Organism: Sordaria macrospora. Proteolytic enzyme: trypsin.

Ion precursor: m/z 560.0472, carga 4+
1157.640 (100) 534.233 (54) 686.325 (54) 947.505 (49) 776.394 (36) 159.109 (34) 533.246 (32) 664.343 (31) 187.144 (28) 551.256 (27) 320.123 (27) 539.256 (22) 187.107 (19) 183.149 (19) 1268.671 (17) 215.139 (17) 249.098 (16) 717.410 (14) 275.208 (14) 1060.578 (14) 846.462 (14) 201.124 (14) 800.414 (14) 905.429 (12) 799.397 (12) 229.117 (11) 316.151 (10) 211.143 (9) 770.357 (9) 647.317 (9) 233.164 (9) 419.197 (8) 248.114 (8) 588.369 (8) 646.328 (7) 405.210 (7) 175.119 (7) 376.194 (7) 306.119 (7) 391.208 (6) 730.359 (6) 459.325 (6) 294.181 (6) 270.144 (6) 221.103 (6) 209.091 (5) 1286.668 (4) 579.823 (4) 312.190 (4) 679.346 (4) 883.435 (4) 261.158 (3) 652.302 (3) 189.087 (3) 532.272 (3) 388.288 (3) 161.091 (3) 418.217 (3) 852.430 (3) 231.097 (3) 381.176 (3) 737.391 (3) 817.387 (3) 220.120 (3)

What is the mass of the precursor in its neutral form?
Mass (neutral) 2236.160 Da, computed as (m/z − 1.00728) × 4.

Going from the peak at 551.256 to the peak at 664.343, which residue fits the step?
Taking the difference yields 113.087, in agreement with leucine or isoleucine (L/I), residue mass 113.084.

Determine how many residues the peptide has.
20 residues in total.

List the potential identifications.
#1 QHGIDITSVEPLTEEEAIKK: 0.99

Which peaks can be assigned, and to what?
1157.640  y10
534.233  b5-NH3
947.505  y8
533.246  b5-H2O
664.343  b6
187.144  internal IT-CO
551.256  b5
187.107  internal SV
183.149  internal PL-CO
1268.671  y11-H2O
215.139  internal IT
249.098  b2-NH3
717.410  y6
275.208  y2
1060.578  y9
846.462  y7
201.124  internal ID-CO
229.117  internal ID
316.151  internal SVE
211.143  internal PL
647.317  b6-NH3
419.197  b4-NH3
248.114  b2-H2O
588.369  y5
646.328  b6-H2O
306.119  b3-NH3
459.325  y4
294.181  internal PLT-H2O
1286.668  y11
312.190  internal PLT
189.087  internal TS
388.288  y3
161.091  internal TS-CO
418.217  b4-H2O
852.430  b8
231.097  internal TE
Likely co-fragmented peptide: GDFIFYSNR (2+, m/z 559.77): y1 175.119, b3 320.123, y3 376.194, y4 539.256, y5 686.325